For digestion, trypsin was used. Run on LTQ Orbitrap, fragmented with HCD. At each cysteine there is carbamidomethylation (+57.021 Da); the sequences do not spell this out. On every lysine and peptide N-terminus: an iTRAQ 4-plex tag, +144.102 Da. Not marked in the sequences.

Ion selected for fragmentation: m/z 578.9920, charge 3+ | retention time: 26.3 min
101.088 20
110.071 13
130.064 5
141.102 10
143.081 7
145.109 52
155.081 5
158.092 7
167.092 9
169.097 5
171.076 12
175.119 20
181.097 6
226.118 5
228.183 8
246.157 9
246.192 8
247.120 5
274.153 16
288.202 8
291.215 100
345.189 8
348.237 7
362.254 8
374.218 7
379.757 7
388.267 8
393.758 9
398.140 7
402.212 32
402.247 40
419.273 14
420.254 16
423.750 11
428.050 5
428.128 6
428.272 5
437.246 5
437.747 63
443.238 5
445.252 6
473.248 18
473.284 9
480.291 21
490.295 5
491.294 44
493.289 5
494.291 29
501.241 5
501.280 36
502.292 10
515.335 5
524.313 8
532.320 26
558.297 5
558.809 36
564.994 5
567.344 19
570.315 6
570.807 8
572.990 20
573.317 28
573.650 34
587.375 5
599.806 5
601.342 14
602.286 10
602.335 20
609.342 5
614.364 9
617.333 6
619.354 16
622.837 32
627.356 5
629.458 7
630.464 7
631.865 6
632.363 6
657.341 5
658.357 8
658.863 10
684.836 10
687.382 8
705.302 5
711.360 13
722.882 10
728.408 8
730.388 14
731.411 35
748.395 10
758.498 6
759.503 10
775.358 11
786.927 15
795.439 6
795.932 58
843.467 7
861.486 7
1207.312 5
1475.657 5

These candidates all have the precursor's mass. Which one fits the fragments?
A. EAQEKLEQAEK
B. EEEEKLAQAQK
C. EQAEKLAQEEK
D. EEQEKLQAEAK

Answer: A, EAQEKLEQAEK. Matched b and y ions stand at 19 for A, 6 for B, 15 for C and 8 for D.

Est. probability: 99%
Peak assignments: 145.109 -> tag ion, 246.157 -> a1, 274.153 -> b1, 291.215 -> y1, 345.189 -> b2, 402.247 -> y2-H2O, 420.254 -> y2, 437.747 -> b5++, 445.252 -> a3, 473.248 -> b3, 473.284 -> y3-H2O, 491.294 -> y3, 494.291 -> b6++, 558.809 -> b7++, 567.344 -> y7++, 572.990 -> prec-H2O+++, 573.317 -> prec-NH3+++, 573.650 -> prec-NH3+++ iso1, 601.342 -> y4-H2O, 602.286 -> b4, 602.335 -> y4-NH3, 619.354 -> y4, 622.837 -> b8++, 631.865 -> y8++, 632.363 -> y8++ iso1, 658.357 -> b9++, 658.863 -> b9++ iso1, 687.382 -> y9-NH3++, 722.882 -> b10++, 730.388 -> y5-H2O, 731.411 -> y10++, 748.395 -> y5, 843.467 -> y6-H2O, 861.486 -> y6